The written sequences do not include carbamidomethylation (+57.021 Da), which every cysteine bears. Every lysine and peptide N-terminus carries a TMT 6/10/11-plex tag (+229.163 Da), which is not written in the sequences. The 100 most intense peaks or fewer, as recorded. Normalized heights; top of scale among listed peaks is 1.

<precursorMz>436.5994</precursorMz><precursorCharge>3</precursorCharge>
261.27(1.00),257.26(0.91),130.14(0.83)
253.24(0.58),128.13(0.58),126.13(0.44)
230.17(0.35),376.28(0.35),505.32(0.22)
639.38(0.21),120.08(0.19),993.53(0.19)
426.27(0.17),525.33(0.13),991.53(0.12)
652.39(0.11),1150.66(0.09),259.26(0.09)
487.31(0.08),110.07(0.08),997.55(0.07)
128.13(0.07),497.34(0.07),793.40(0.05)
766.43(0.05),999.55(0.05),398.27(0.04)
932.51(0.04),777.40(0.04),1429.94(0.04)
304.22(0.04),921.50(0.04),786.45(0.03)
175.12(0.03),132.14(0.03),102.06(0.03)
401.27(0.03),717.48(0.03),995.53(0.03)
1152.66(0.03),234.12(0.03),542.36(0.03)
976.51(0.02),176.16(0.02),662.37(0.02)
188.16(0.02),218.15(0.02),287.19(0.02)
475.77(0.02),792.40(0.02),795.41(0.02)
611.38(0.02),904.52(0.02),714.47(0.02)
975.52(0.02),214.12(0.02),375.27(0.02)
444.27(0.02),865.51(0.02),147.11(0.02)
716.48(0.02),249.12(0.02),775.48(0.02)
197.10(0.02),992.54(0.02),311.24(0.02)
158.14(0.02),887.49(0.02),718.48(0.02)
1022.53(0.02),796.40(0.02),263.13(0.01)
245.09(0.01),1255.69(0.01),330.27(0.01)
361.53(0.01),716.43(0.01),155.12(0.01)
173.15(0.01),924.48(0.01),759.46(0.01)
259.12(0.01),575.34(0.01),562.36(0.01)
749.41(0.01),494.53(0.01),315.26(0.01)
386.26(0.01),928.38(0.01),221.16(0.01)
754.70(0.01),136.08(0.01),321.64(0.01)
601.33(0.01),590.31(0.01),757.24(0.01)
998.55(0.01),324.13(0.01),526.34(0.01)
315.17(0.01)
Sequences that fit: {"GRVNFEK": "confident"}
Theoretical neutral mass: 1306.7763 Da | Precursor error: +0.0 ppm
Identified fragments: [(102.06, "Imm-E"), (120.08, "Imm-F"), (126.13, "tag reporter"), (128.13, "tag reporter"), (128.13, "tag reporter"), (130.14, "tag reporter"), (230.17, "tag ion"), (287.19, "b1"), (376.28, "y1"), (426.27, "b2-17"), (487.31, "y2-18"), (505.32, "y2"), (525.33, "b3-17"), (526.34, "b3-17 M+1"), (542.36, "b3"), (639.38, "b4-17"), (652.39, "y3"), (749.41, "y4-17"), (766.43, "y4"), (786.45, "b5-17"), (865.51, "y5"), (904.52, "a6"), (932.51, "b6")]

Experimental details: Sampled organism(s): Mytilus galloprovincialis. Experimental condition: run type: fraction series; material: gills; mixed conditions: control, solvent control (acetone) and TDCPP 10 µg/L at 7 and 28 days; extract: high pH reversed-phase peptide fraction; fraction: fraction 6. enzyme=trypsin. Data were collected on LTQ Orbitrap Elite.